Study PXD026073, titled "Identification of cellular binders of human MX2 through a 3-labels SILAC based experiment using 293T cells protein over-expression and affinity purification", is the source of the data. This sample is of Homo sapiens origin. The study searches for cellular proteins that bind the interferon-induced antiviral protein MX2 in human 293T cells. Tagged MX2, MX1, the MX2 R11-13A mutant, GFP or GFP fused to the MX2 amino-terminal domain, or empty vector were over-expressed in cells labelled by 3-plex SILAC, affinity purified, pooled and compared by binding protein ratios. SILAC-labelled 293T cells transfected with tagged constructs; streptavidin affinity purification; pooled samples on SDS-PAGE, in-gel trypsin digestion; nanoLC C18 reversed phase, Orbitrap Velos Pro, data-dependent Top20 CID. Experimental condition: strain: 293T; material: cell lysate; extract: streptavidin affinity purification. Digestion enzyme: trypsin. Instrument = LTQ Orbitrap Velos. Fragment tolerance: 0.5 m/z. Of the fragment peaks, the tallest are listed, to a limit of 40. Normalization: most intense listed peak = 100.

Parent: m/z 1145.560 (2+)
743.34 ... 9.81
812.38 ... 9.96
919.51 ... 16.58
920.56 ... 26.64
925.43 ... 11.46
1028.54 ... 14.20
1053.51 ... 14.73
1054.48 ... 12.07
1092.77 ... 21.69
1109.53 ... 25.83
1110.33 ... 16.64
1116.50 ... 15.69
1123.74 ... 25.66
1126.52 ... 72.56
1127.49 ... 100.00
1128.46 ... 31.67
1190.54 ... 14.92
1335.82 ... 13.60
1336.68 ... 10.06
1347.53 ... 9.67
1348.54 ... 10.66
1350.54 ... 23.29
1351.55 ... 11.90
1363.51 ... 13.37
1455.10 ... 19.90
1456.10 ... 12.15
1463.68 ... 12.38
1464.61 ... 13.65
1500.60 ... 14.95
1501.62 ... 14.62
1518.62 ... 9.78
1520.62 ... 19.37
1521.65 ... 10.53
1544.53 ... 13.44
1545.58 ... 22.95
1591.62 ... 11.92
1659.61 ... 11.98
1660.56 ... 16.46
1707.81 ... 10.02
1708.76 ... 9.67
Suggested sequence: YATDTFAGLC[+57.0215]HQLTNALVER[+10.0083]
Confidence: 99%
PTMs: carbamidomethylation on C10 and a heavy SILAC label on R20; Chemical formula: C93[13C]6H154N24[15N]4O32S; Theoretical neutral mass: 2289.1087 Da; Bond coverage: 10 of 19; From protein: COP9 signalosome complex subunit 3 (COPS3, Q9UNS2); Position in protein: 95-114; Order not shown by the fragments: Y1-A2, T3-D4, T5-F6, T14-R20
Interpreted peaks: 812.38 [y7], 925.43 [y8], 1053.51 [y9], 1190.54 [y10], 1350.54 [y11], 1463.68 [y12], 1520.62 [y13], 1591.62 [y14], 920.56 [y16++], 1028.54 [y18++], 1347.53 [b12-H2O], 1348.54 [b12-NH3], 1054.48 [y9 iso1], 1351.55 [y11 iso1], 1464.61 [y12 iso1], 1521.65 [y13 iso1]